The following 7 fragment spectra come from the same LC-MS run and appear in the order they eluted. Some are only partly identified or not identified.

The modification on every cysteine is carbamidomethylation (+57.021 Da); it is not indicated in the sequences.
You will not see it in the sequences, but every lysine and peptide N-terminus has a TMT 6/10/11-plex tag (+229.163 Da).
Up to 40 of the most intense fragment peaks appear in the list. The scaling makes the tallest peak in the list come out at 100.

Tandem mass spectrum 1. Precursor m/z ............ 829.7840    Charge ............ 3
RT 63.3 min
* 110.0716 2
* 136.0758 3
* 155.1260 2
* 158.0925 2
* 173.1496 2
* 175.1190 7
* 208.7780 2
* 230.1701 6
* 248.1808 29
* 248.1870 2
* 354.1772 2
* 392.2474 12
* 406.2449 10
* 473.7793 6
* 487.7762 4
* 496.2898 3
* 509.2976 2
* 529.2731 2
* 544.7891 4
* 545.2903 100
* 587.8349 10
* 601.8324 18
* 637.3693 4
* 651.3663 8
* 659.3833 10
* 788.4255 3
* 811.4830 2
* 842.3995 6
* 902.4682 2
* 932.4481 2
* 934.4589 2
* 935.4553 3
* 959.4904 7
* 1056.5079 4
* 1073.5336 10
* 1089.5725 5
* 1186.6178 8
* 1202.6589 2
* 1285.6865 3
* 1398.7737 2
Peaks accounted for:
175.1190: y1 +R
659.3833: y7
788.4255: y8 +E
902.4682: y9 +N
959.4904: y10 +G
1073.5336: y11 +N
1186.6178: y12 +L
1285.6865: y13 +V
1398.7737: y14 +L
158.0925: y1-NH3
529.2731: y6-NH3
1056.5079: y11-NH3
110.0716: immonium H
136.0758: immonium Y
230.1701: intact tag
Proposed peptide: ARSQHYDLVLNGNEIGGGSIR at M+2
ID confidence: 90%
Modified residues: only the fixed ones
Matched intensity: 22%
Organism: Homo sapiens

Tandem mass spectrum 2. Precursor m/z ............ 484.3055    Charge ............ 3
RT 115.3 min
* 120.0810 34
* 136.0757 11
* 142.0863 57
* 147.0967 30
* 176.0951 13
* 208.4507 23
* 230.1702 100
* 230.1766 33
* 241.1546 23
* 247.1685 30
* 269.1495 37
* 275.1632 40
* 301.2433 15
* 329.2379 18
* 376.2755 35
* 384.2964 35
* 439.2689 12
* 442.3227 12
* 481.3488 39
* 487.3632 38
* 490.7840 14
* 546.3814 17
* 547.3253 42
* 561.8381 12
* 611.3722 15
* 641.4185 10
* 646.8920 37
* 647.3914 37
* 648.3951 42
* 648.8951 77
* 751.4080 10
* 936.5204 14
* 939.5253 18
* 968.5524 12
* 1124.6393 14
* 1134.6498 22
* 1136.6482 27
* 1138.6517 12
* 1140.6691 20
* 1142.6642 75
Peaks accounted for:
376.2755: y1 +K
546.3814: y3 +GL
561.8381: y8^2+
329.2379: b1 +V
442.3227: b2 +L
641.4185: b4 +QA
301.2433: a1
230.1702: intact tag
Proposed peptide: VLQALEGLK + a sodium ion in place of a proton (+21.982 Da) (site open)
ID confidence: 40%

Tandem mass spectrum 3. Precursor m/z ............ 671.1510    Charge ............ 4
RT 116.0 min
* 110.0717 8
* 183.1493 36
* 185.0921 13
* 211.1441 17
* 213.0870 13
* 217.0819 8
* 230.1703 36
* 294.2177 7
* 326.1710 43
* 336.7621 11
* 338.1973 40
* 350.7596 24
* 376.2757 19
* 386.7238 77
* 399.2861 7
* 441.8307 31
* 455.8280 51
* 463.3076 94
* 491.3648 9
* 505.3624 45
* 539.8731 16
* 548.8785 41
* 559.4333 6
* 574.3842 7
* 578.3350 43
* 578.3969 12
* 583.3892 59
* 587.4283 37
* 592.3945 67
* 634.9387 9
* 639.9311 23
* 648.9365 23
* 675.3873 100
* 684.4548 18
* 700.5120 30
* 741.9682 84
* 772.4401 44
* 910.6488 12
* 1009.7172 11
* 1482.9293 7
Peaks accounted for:
376.2757: y1 +K
463.3076: y2 +S
578.3350: y3 +D
675.3873: y4 +P
338.1973: y4^2+
772.4401: y5 +P
386.7238: y5^2+
587.4283: b1 +K
294.2177: b1^2+
700.5120: b2 +I
350.7596: b2^2+
399.2861: b3^2+ +P
910.6488: b4 +I
455.8280: b4^2+
1009.7172: b5 +V
505.3624: b5^2+
548.8785: b6^2+ +S
592.3945: b7^2+ +S
648.9365: b8^2+ +L
684.4548: b9^2+ +A
1482.9293: b10 +D
741.9682: b10^2+
539.8731: b6-H2O^2+
583.3892: b7-H2O^2+
639.9311: b8-H2O^2+
559.4333: a1
183.1493: int(IP-CO)
185.0921: int(DP-CO)
211.1441: int(IP)
213.0870: int(DP)
217.0819: int(DT)
326.1710: int(DPL)
230.1703: intact tag
Proposed peptide: KIPIVSSLADPLDTPPDSK at M+1
ID confidence: 99%
Modified residues: only the fixed ones
Matched intensity: 93%

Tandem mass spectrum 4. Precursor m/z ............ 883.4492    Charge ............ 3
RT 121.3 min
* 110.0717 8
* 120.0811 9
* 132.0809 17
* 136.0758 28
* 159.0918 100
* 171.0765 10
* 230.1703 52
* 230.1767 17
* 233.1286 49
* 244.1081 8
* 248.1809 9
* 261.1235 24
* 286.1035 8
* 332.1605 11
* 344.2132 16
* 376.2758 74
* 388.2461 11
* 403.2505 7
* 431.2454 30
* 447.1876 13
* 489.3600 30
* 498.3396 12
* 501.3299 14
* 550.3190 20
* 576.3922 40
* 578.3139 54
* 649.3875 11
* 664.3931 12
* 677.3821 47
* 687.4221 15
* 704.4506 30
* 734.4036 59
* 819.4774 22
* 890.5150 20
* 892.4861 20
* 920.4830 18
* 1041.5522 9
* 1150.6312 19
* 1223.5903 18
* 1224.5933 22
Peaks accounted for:
376.2758: y1 +K
489.3600: y2 +I
576.3922: y3 +S
704.4506: y4 +Q
819.4774: y5 +D
890.5150: y6 +A
1150.6312: y8 +PY
344.2132: b1 +N
431.2454: b2 +S
578.3139: b3 +F
677.3821: b4 +V
734.4036: b5 +G
920.4830: b6 +W
1223.5903: b9 +STD
687.4221: y4-NH3
403.2505: a2
550.3190: a3
649.3875: a4
892.4861: a6
233.1286: int(PY-CO)
244.1081: int(GW)
261.1235: int(PY)
332.1605: int(PYA)
447.1876: int(PYAD)
120.0811: immonium F
136.0758: immonium Y
159.0918: immonium W
230.1703: intact tag
1224.5933: b9 isotope
Proposed peptide: NSFVGWSTDWSPYADQSIK at M+2
ID confidence: 99%
Modified residues: only the fixed ones
Matched intensity: 87%
Organism: Homo sapiens

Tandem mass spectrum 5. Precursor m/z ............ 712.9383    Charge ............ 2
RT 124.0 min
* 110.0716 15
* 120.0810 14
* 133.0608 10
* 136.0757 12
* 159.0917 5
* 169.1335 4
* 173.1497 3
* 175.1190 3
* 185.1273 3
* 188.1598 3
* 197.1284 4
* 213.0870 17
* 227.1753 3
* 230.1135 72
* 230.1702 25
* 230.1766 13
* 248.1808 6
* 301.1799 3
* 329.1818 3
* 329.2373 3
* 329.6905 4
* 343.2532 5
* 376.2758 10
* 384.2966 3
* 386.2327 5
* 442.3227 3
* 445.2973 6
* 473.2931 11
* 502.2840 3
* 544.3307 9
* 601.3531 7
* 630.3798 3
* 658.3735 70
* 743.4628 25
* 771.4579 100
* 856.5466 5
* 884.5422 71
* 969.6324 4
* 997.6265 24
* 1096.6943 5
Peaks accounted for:
133.0608: y1 +N
230.1135: y2 +P
329.1818: y3 +V
473.2931: b3 +SGV
544.3307: b4 +A
601.3531: b5 +G
658.3735: b6 +G
771.4579: b7 +I
884.5422: b8 +L
997.6265: b9 +L
1096.6943: b10 +V
213.0870: y2-NH3
445.2973: a3
630.3798: a6
743.4628: a7
856.5466: a8
969.6324: a9
169.1335: int(VP-CO)
197.1284: int(VP)
227.1753: int(IL)
230.1702: intact tag
Proposed peptide: SGVAGGILLVVPN
ID confidence: 99%
Modified residues: only the fixed ones
Matched intensity: 80%
Organism: Homo sapiens

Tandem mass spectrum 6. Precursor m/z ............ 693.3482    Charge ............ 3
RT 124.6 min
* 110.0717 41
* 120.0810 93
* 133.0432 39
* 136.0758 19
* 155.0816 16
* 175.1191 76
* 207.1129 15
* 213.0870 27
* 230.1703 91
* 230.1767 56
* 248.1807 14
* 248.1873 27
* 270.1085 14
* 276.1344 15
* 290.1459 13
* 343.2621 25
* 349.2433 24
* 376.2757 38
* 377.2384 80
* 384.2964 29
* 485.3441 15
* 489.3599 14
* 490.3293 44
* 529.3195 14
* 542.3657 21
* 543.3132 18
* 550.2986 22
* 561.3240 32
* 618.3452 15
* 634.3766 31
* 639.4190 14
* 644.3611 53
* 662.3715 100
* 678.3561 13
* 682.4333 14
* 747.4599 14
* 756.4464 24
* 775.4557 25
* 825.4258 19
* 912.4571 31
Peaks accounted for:
175.1191: y1 +R
290.1459: y2 +D
550.2986: y4 +FL
678.3561: y5 +Q
825.4258: y6 +F
912.4571: y7 +S
377.2384: b1 +F
561.3240: b3 +PS
662.3715: b4 +T
775.4557: b5 +I
543.3132: b3-H2O
644.3611: b4-H2O
349.2433: a1
634.3766: a4
747.4599: a5
276.1344: int(FQ)
120.0810: immonium F
133.0432: immonium C(cam)
230.1703: intact tag
Proposed peptide: FPSTICTESFQFLDR at M+1
ID confidence: 99%
Modified residues: only the fixed ones
Matched intensity: 61%
Organism: Homo sapiens

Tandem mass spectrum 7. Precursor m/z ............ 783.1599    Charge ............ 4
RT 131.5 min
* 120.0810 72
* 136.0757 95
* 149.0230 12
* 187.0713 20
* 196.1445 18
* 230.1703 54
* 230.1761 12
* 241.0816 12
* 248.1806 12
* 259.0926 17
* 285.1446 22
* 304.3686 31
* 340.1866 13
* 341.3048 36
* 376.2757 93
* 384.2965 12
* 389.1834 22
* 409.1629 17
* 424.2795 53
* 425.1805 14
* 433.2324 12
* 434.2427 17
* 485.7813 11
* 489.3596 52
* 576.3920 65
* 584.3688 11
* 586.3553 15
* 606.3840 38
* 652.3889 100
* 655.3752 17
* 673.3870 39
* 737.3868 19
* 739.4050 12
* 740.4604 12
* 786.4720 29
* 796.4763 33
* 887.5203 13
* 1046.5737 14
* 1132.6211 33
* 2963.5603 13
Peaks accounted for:
376.2757: y1 +K
489.3596: y2 +L
576.3920: y3 +S
796.4763: y5 +GY
1046.5737: y7 +SY
586.3553: b3 +IGW
673.3870: b4 +S
786.4720: b5 +L
887.5203: b6 +T
1132.6211: b9 +TSG
655.3752: b4-H2O
187.0713: int(GE)
241.0816: int(EE-H2O)
259.0926: int(EE)
389.1834: int(SGML)
120.0810: immonium F
136.0757: immonium Y
230.1703: intact tag
Proposed peptide: IGWSLTTSGMLLGEEEFSYGYSLK at M+3
ID confidence: 90%
Modified residues: only the fixed ones
Matched intensity: 58%
Organism: Homo sapiens

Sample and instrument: The origin of the sample is Homo sapiens. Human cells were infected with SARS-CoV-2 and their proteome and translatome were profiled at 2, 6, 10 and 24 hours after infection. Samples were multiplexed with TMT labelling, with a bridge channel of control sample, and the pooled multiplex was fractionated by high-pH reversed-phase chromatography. The protease used was trypsin. Recorded with HCD fragmentation (instrument: Q Exactive HF).